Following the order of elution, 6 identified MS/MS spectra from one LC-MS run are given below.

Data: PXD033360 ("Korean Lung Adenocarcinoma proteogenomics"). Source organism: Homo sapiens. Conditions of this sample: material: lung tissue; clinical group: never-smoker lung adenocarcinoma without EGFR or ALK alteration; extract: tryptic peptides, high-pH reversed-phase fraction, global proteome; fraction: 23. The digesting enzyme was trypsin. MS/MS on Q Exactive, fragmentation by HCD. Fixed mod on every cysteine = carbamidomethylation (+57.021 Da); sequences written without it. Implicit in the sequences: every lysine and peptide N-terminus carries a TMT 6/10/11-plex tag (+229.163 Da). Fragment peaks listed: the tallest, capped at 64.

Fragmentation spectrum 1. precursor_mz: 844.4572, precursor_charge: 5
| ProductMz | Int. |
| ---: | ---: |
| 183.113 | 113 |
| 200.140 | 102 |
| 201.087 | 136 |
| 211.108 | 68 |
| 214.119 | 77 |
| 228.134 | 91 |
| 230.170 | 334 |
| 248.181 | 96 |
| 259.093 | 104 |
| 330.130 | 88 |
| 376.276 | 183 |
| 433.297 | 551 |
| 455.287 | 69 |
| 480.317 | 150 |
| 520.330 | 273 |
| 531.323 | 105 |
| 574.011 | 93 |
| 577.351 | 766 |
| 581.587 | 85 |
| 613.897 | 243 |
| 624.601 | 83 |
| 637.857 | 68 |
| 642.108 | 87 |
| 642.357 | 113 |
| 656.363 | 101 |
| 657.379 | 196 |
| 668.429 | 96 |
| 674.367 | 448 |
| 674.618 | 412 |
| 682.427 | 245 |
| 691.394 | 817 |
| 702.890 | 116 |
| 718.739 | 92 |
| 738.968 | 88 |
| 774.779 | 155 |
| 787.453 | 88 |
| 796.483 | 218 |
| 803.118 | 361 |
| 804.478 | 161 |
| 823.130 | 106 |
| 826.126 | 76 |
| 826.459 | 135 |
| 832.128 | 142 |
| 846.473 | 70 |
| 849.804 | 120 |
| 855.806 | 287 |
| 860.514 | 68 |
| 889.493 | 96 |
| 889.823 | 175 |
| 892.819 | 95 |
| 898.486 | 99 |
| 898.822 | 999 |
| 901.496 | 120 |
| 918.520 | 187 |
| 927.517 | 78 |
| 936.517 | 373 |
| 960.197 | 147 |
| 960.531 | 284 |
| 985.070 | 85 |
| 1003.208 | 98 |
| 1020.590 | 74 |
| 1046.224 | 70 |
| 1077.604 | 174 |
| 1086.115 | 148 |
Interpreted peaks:
- 376.28: y1
- 433.30: y2
- 520.33: y3
- 577.35: y4
- 691.39: y5
- 804.48: y6
- 918.52: y7
- 480.32: b5++
- 613.90: b8++
- 682.43: b9++
- 455.29: b9+++
- 738.97: b10++
- 796.48: b11++
- 531.32: b11+++
- 860.51: b12++
- 574.01: b12+++
- 1077.60: b16++
- 718.74: b16+++
- 674.37: y5-NH3
- 787.45: y6-NH3
- 901.50: y7-NH3
- 200.14: internal NL-CO
- 201.09: internal AE
- 214.12: internal VN
- 228.13: internal NL
- 259.09: internal EE
- 330.13: internal AEE
- 230.17: cleaved tag
Peptide: TIGTKPVAHIDQFTADM(+15.99)LGSAELAEEVNLNGSGK selected as M+1
Posterior probability: 90%

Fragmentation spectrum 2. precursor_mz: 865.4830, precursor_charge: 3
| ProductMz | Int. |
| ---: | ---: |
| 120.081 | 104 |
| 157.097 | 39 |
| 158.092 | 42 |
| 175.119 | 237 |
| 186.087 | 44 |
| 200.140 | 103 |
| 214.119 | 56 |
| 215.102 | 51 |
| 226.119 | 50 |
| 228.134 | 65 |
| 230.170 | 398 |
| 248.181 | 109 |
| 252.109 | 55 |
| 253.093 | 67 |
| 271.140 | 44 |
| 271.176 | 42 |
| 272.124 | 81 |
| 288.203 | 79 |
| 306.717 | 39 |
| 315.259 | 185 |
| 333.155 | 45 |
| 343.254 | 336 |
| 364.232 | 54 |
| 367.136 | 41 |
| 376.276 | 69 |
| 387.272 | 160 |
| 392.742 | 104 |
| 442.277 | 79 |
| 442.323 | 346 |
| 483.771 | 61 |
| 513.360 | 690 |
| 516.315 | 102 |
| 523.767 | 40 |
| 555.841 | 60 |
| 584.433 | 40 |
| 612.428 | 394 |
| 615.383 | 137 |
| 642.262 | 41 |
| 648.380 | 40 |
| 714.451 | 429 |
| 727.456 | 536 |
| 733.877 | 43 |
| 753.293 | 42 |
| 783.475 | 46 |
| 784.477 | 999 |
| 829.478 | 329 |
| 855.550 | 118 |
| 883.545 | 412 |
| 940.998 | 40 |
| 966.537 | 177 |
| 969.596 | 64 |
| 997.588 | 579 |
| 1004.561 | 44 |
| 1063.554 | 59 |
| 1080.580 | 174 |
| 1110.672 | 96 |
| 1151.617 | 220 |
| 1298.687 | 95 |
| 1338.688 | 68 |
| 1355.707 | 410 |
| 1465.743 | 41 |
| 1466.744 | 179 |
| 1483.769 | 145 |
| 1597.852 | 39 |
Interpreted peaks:
- 175.12: y1
- 288.20: y2
- 387.27: y3
- 516.32: y4
- 615.38: y5
- 714.45: y6
- 829.48: y7
- 966.54: y8
- 483.77: y8++
- 1080.58: y9
- 1151.62: y10
- 1298.69: y11
- 1355.71: y12
- 1483.77: y13
- 343.25: b1
- 442.32: b2
- 513.36: b3
- 612.43: b4
- 727.46: b5
- 784.48: b6
- 883.55: b7
- 997.59: b8
- 1110.67: b9
- 158.09: y1-NH3
- 271.18: y2-NH3
- 1063.55: y9-NH3
- 1338.69: y12-NH3
- 1465.74: y13-H2O
- 1466.74: y13-NH3
- 733.88: y13-NH3++
- 315.26: a1
- 584.43: a4
- 855.55: a7
- 969.60: a8
- 157.10: internal GV
- 186.09: internal QG
- 200.14: internal NI-CO
- 214.12: internal VN
- 215.10: internal VD
- 228.13: internal NI
- 252.11: internal NH
- 253.09: internal HD
- 271.14: internal GVN
- 272.12: internal VDG
- 333.16: internal QGF
- 367.14: internal NHD
- 120.08: imm. F
- 230.17: cleaved tag
Peptide: IVAVDGVNIQGFANHDVVEVLR selected as M+1
Posterior probability: 99%

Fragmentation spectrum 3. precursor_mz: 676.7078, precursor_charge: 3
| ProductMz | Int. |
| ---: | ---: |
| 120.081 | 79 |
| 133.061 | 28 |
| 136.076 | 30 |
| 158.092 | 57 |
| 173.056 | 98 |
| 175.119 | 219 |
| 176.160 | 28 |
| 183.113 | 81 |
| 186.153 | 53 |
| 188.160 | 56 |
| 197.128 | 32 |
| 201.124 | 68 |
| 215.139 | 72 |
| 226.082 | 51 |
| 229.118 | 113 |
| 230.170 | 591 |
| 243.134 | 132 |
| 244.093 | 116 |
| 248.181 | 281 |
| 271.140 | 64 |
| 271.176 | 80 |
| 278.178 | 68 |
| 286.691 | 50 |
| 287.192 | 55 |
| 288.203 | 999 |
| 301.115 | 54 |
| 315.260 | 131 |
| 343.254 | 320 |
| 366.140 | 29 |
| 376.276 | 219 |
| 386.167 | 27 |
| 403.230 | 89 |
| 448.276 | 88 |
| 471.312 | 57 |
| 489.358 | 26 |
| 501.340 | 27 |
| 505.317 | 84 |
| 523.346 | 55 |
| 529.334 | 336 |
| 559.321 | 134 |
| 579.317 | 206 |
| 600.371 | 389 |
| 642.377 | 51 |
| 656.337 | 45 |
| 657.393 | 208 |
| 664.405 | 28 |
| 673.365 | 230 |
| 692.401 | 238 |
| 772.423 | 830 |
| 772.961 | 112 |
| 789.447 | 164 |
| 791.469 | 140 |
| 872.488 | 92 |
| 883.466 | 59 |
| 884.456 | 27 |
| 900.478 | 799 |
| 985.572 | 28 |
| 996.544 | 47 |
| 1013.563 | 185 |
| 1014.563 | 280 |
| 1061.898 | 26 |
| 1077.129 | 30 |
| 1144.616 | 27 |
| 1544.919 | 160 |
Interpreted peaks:
- 175.12: y1
- 288.20: y2
- 403.23: y3
- 559.32: y5
- 673.37: y6
- 1014.56: y9
- 343.25: b1
- 529.33: b2
- 600.37: b3
- 657.39: b4
- 772.42: b5
- 900.48: b6
- 1013.56: b7
- 158.09: y1-NH3
- 271.18: y2-NH3
- 656.34: y6-NH3
- 884.46: y8-NH3
- 996.54: b7-NH3
- 315.26: a1
- 501.34: a2
- 872.49: a6
- 985.57: a7
- 173.06: internal GD
- 201.12: internal EV-CO
- 215.14: internal LE-CO
- 229.12: internal EV
- 243.13: internal LE
- 244.09: internal DQ
- 271.14: internal VNG
- 301.12: internal GDQ
- 386.17: internal NGVD
- 230.17: cleaved tag
Peptide: LWAGDQILEVNGVDLR selected as M+1
Posterior probability: 99%

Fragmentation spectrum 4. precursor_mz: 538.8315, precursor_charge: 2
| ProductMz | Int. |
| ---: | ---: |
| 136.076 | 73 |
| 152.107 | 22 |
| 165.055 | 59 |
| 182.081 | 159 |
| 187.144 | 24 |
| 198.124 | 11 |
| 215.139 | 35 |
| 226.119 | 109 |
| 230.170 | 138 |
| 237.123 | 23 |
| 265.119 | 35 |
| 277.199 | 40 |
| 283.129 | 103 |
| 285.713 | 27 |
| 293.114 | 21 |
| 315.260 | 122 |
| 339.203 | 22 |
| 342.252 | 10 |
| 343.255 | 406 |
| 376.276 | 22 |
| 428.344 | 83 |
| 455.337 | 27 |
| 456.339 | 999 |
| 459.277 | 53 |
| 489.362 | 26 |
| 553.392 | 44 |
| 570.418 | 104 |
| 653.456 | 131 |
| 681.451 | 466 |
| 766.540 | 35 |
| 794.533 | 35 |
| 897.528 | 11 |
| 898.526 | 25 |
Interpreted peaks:
- 182.08: y1
- 283.13: y2
- 343.26: b1
- 456.34: b2
- 553.39: b3
- 681.45: b4
- 794.53: b5
- 265.12: y2-H2O
- 315.26: a1
- 428.34: a2
- 653.46: a4
- 766.54: a5
- 187.14: internal LT-CO
- 198.12: internal PQ-CO
- 215.14: internal LT
- 226.12: internal PQ
- 339.20: internal LPQ
- 136.08: imm. Y
- 230.17: cleaved tag
Peptide: LLPQLTY
Posterior probability: 90%
Close rivals: LLPQITY, 10%

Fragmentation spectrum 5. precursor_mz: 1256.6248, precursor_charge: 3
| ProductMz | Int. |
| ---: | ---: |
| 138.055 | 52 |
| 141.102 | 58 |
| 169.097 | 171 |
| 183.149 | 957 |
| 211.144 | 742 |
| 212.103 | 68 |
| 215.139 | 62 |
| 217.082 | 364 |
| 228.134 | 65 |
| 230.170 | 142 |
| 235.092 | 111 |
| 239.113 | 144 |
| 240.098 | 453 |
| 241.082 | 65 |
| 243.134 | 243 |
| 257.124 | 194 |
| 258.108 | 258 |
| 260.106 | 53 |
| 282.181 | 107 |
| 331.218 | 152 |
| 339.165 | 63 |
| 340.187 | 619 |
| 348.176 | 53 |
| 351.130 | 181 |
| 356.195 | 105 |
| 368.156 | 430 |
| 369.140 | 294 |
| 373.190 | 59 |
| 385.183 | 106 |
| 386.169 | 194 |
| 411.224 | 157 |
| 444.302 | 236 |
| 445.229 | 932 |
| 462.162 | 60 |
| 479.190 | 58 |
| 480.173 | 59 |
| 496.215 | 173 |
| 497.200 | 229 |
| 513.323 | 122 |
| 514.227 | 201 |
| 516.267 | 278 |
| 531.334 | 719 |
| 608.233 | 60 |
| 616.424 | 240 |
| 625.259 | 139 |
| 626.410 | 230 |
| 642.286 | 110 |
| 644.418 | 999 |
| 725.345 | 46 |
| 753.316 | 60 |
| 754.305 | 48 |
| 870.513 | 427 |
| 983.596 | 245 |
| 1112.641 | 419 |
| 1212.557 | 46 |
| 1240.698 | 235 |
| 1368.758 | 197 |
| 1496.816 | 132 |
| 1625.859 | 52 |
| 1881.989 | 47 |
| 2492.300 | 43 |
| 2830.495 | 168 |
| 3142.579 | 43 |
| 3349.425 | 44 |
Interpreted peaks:
- 235.09: y2
- 348.18: y3
- 445.23: y4
- 516.27: y5
- 331.22: b1
- 444.30: b2
- 531.33: b3
- 644.42: b4
- 870.51: b6
- 983.60: b7
- 1112.64: b8
- 1240.70: b9
- 1368.76: b10
- 1496.82: b11
- 1625.86: b12
- 1881.99: b14
- 217.08: y2-H2O
- 513.32: b3-H2O
- 626.41: b4-H2O
- 616.42: a4
- 141.10: internal AP-CO
- 169.10: internal AP
- 183.15: internal LP-CO
- 211.14: internal LP
- 215.14: internal EL-CO
- 228.13: internal QV
- 240.10: internal EQ-H2O
- 243.13: internal EL
- 257.12: internal QQ
- 258.11: internal EQ
- 260.11: internal QM
- 282.18: internal LAP
- 340.19: internal LPE
- 356.20: internal QVQ
- 368.16: internal EQQ-H2O
- 373.19: internal QML
- 385.18: internal QQQ
- 386.17: internal EQQ
- 411.22: internal APLE
- 514.23: internal EQQQ
- 725.35: internal PELEQQ
- 230.17: cleaved tag
Peptide: TLSLPELEQQQEQQQEQQQEQVQMLAPLES selected as M+1
Posterior probability: 85%

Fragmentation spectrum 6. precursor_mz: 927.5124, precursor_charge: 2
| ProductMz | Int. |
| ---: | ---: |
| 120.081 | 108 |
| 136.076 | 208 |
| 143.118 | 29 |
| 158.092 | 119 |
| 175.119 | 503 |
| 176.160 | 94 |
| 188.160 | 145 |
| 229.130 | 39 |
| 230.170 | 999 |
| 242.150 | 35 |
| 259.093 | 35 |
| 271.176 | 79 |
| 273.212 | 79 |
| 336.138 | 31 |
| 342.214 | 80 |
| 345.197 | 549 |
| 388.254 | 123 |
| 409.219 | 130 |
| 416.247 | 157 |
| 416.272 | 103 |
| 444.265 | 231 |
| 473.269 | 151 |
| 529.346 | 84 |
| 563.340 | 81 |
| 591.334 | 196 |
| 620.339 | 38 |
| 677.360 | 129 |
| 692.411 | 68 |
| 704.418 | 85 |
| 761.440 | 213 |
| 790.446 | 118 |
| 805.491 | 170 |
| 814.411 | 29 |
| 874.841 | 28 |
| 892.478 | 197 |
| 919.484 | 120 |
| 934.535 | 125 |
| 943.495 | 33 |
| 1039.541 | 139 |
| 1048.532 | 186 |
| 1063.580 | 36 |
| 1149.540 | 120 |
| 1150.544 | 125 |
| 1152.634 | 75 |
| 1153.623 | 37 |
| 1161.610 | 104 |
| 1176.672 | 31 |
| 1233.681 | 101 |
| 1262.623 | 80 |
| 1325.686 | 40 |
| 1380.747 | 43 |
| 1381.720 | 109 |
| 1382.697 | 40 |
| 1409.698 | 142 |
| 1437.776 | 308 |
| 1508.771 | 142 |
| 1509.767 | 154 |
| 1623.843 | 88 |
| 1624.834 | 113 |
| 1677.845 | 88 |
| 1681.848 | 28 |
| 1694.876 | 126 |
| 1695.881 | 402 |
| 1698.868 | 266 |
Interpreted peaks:
- 175.12: y1
- 529.35: y5
- 692.41: y6
- 805.49: y7
- 934.54: y8
- 1063.58: y9
- 1176.67: y10
- 1233.68: y11
- 1380.75: y12
- 1437.78: y13
- 416.25: b1
- 473.27: b2
- 620.34: b3
- 677.36: b4
- 790.45: b5
- 919.48: b6
- 1048.53: b7
- 1161.61: b8
- 1381.72: b10
- 158.09: y1-NH3
- 271.18: y2-NH3
- 342.21: y3-NH3
- 388.25: a1
- 242.15: internal GLA
- 120.08: imm. F
- 136.08: imm. Y
- 230.17: cleaved tag
Peptide: WGFGLEELYGLALR selected as M+1
Posterior probability: 99%